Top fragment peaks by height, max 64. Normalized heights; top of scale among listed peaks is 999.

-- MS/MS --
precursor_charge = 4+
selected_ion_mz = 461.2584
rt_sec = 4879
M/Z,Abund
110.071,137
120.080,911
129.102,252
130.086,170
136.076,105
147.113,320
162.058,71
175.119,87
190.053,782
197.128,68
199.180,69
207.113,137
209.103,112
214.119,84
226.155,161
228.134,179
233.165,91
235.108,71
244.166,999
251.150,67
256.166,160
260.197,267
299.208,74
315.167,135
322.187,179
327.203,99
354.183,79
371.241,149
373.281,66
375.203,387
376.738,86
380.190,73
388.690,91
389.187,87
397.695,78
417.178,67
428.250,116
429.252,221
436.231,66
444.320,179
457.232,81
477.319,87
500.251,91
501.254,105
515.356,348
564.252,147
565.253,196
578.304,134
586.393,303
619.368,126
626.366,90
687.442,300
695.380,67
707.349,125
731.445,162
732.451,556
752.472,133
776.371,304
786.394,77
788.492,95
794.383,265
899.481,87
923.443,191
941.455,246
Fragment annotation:
147.11,y(1)
260.20,y(2)
373.28,y(3)
444.32,y(4)
515.36,y(5)
586.39,y(6)
687.44,y(7)
788.49,y(8)
322.19,b(3)
578.30,b(6)
707.35,b(7)
354.18,b(7)++
794.38,b(8)
397.70,b(8)++
941.46,b(9)
129.10,y(1)-H2O
130.09,y(1)-NH3
776.37,b(8)-H2O
388.69,b(8)-H2O++
389.19,b(8)-NH3++
923.44,b(9)-H2O
207.11,internal SF-CO
209.10,internal AH
214.12,internal AAA
235.11,internal SF
256.17,internal AAI
315.17,internal TAAA
327.20,internal AAAI
110.07,immonium H
120.08,immonium F
Hits:
  LAHAGQESFLTTAAAIIK	almost certain, 99%
Calculated mass: 1841.0047 Da
Precursor error: -0.1 ppm
Share of listed intensity explained: 50%
Backbone bonds with an ion: 13 of 17
Source protein: Uncharacterized protein (TGME49_309600, A0A125YR84)
Residues: 479-496
Taxon: Toxoplasma gondii
Stretches of unproven order: L1-H3, A4-Q6

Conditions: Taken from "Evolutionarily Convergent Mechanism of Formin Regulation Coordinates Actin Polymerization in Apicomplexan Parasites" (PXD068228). Sample species: Toxoplasma gondii ME49. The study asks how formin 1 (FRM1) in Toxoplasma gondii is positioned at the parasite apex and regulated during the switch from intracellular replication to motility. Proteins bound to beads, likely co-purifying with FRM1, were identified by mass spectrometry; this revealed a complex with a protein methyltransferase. The peptides result from digestion with trypsin. The measurements were made on Orbitrap Eclipse.